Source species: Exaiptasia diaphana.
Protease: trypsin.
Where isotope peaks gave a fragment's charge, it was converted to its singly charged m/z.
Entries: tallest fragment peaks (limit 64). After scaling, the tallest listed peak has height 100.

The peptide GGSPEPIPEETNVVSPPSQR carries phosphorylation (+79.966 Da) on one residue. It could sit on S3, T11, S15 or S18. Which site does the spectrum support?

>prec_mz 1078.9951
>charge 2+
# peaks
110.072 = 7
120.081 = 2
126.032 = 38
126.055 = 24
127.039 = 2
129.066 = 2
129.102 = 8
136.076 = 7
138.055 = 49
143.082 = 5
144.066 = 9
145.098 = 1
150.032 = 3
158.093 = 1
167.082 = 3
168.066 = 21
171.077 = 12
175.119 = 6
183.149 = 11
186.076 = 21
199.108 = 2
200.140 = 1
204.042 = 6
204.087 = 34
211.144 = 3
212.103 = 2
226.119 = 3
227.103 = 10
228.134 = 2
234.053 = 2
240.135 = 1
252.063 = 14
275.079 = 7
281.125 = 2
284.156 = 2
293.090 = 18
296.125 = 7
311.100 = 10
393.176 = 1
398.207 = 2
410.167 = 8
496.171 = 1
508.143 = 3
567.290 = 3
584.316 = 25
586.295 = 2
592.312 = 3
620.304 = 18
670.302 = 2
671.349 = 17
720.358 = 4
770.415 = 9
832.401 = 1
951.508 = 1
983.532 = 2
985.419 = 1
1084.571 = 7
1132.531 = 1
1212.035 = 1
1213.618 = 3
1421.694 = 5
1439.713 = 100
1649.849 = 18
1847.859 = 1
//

The site is S3, and the peptide is written GGS[Phospho]PEPIPEETNVVSPPSQR. y10 at 1084.571, y13 at 1439.713 and y15 at 1649.849 can be matched with the modification on S3, but not with it on T11. y6 at 671.349, y13 at 1439.713 and y15 at 1649.849 can be explained by S3 but not by S15. Supporting ion data: y5 at 584.316, y13 at 1439.713 and y15 at 1649.849. Fit: S3, not S18.

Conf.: 98%
Ion assignments:
158.093 → y1-NH3
175.119 → y1
281.125 → b4-H3PO4
410.167 → b5-H3PO4
508.143 → b5
567.290 → y5-NH3
584.316 → y5
620.304 → b7-H3PO4
670.302 → internal PEETNV
671.349 → y6
720.358 → y13 2+
770.415 → y7
983.532 → y9
1084.571 → y10
1213.618 → y11
1421.694 → y13-H2O
1439.713 → y13
1649.849 → y15